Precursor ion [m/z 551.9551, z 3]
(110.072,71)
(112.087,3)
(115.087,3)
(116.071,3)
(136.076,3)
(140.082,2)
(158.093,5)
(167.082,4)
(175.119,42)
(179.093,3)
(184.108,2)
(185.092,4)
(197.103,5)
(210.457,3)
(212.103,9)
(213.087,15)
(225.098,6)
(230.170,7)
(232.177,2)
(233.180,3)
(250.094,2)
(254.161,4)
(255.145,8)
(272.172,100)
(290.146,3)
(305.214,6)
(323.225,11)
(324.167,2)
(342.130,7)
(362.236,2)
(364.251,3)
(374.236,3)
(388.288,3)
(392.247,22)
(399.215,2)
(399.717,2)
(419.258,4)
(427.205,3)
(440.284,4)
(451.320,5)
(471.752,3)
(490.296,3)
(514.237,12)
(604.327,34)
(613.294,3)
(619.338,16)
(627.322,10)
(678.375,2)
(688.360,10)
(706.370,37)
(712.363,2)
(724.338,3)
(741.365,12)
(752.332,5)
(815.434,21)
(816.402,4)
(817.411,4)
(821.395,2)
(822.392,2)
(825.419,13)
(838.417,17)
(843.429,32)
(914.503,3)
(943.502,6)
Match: [TMTpro]-NAESHVVPEDPR - confident, 99%
Calculated monoisotopic mass: 1652.8443 Da
Share of listed intensity explained: 66%
Bond coverage: 9 of 11
Protein: Kinase D-interacting substrate of 220 kDa (KIDINS220, Q9ULH0)
Residues: 1278-1289
Species: Homo sapiens
Fragment annotation:
(110.072,71) "immonium H"
(112.087,3) "immonium R-NH3"
(115.087,3) "unassigned"
(116.071,3) "unassigned"
(136.076,3) "unassigned"
(140.082,2) "unassigned"
(158.093,5) "y1-NH3"
(167.082,4) "unassigned"
(175.119,42) "y1"
(179.093,3) "unassigned"
(184.108,2) "unassigned"
(185.092,4) "int(DP-CO)"
(197.103,5) "int(SH-CO)"
(210.457,3) "unassigned"
(212.103,9) "unassigned"
(213.087,15) "int(DP)"
(225.098,6) "int(SH)"
(230.170,7) "unassigned"
(232.177,2) "unassigned"
(233.180,3) "unassigned"
(250.094,2) "unassigned"
(254.161,4) "y2-H2O"
(255.145,8) "y2-NH3"
(272.172,100) "y2"
(290.146,3) "unassigned"
(305.214,6) "cleaved tag"
(323.225,11) "unassigned"
(324.167,2) "int(SHV)"
(342.130,7) "int(PED)"
(362.236,2) "unassigned"
(364.251,3) "unassigned"
(374.236,3) "unassigned"
(388.288,3) "unassigned"
(392.247,22) "unassigned"
(399.215,2) "unassigned"
(399.717,2) "unassigned"
(419.258,4) "b1"
(427.205,3) "unassigned"
(440.284,4) "unassigned"
(451.320,5) "unassigned"
(471.752,3) "b6++"
(490.296,3) "b2"
(514.237,12) "unassigned"
(604.327,34) "unassigned"
(613.294,3) "y5"
(619.338,16) "b3"
(627.322,10) "unassigned"
(678.375,2) "a4"
(688.360,10) "b4-H2O"
(706.370,37) "b4"
(712.363,2) "y6"
(724.338,3) "unassigned"
(741.365,12) "unassigned"
(752.332,5) "unassigned"
(815.434,21) "a5"
(816.402,4) "unassigned"
(817.411,4) "unassigned"
(821.395,2) "unassigned"
(822.392,2) "unassigned"
(825.419,13) "b5-H2O"
(838.417,17) "unassigned"
(843.429,32) "b5"
(914.503,3) "unassigned"
(943.502,6) "unassigned"

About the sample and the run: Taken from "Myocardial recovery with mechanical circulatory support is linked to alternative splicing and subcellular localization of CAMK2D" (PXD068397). Taxonomy: Homo sapiens. The enzyme used for digestion was trypsin. Acquired on Q Exactive HF-X. The software merged each recognised isotope cluster into one peak at charge 1.